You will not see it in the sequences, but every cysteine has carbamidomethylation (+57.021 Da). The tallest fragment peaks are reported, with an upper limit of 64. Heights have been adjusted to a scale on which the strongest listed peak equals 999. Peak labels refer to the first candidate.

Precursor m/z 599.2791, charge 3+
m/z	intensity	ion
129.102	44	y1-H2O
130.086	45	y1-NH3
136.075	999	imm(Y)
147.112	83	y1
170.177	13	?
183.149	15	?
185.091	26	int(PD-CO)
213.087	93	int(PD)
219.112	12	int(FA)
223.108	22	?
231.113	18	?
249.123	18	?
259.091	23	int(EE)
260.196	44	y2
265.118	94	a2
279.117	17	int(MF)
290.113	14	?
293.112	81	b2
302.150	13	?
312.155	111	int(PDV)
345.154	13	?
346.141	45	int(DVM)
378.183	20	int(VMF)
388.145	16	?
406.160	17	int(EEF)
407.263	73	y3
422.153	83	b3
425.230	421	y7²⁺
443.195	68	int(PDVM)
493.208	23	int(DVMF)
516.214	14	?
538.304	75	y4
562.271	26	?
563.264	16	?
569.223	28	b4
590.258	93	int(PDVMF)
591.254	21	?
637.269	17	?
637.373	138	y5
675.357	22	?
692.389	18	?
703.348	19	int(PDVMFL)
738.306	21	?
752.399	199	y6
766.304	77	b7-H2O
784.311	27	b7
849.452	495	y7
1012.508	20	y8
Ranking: {"YEEFAGSYPDVMFLK": 0.99}
Modified residues: none | Formula: C85H118N16O25S | Cleavages seen: 11 of 14 | Neutral mass: 1794.815 Da | Order not shown by the fragments: Y1-E2, A5-S7

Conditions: Organism of origin: Nezara viridula. The sample: material: salivary glands; sex and stage: mature female; extract: soluble protein extract, trypsin digest. Proteins were subjected to digestion with trypsin. Spectrometer: Q Exactive Plus.